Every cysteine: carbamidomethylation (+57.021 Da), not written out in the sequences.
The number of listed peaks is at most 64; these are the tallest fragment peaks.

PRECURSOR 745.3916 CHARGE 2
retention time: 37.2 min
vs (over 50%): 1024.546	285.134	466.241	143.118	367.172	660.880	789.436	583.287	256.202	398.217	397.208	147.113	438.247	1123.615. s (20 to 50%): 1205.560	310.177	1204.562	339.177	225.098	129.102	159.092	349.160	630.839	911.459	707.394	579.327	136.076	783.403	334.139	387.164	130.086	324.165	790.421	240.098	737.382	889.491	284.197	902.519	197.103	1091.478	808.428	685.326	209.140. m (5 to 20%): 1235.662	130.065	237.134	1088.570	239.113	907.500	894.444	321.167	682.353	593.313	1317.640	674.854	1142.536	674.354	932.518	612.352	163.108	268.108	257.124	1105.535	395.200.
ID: AASHVLQTVWSYK - near certain, 99%
Modifications: none
Formula: C69H104N18O19
Theoretical neutral mass: 1488.7725 Da
Share of listed intensity explained: 55%
Observed mass: 1488.769 Da
Residues the ladder does not order: none
Peaks accounted for: 1024.546 [y8], 466.241 [b5], 367.172 [b4], 583.287 [y4], 397.208 [y3], 147.113 [y1], 438.247 [a5], 1123.615 [y9], 310.177 [y2], 339.177 [a4], 225.098 [int SH], 129.102 [y1-H2O], 159.092 [W immonium], 349.160 [b4-H2O], 630.839 [y10(2+)], 911.459 [y7], 579.327 [b6], 136.076 [Y immonium], 783.403 [y6], 130.086 [y1-NH3], 324.165 [int SHV], 790.421 [b8-H2O], 889.491 [b9-H2O], 197.103 [int SH-CO], 808.428 [b8], 209.140 [int HV-CO], 237.134 [int HV], 907.500 [b9], 894.444 [y7-NH3], 682.353 [y5], 674.854 [y11(2+) isotope], 674.354 [y11(2+)]

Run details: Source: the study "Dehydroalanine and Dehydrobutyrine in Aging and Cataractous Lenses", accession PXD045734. Origin (species): Homo sapiens. The study quantifies dehydroalanine and dehydrobutyrine modifications on human lens proteins as a function of donor age and age-related nuclear cataract. Lenses from donors of different age groups, with or without cataract, were dissected into regions and fractionated by solubility before label-free proteomics. Experimental condition: material: lens fiber cells; extract: urea-insoluble fraction. Proteolysis: trypsin. Precursors were fragmented using HCD; instrument: Q Exactive.